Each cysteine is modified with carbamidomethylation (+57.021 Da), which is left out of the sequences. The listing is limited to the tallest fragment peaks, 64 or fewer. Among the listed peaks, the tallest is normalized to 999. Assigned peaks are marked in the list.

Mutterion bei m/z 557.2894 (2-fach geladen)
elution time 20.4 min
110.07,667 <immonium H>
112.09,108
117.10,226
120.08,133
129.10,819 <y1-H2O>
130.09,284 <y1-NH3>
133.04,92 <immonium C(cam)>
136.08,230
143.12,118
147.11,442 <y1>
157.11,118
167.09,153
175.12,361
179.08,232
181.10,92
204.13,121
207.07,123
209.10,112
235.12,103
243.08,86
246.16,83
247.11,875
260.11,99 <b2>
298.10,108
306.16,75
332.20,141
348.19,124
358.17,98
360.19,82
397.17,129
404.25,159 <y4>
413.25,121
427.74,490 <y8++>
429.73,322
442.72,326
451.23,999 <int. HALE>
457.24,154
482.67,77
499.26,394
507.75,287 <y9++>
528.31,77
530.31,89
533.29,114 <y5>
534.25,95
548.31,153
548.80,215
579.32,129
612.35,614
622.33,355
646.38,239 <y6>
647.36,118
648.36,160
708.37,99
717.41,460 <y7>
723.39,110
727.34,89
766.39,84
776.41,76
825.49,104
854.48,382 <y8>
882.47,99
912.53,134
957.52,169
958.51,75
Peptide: VCHALESGLK, almost certain, 99%
Modified residues: only the fixed ones | Chemical formula: C47H80N14O15S | Precursor error: -0.5 ppm | Matched intensity: 40% | Bond coverage: 7 of 9

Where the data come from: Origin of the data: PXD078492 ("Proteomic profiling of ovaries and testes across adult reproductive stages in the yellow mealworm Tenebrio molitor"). This one is from Tenebrio molitor. Sample conditions: material: ovary; time: 1 days post-eclosion. Enzyme: trypsin. The spectra come from Q Exactive HF, and fragmentation was by HCD.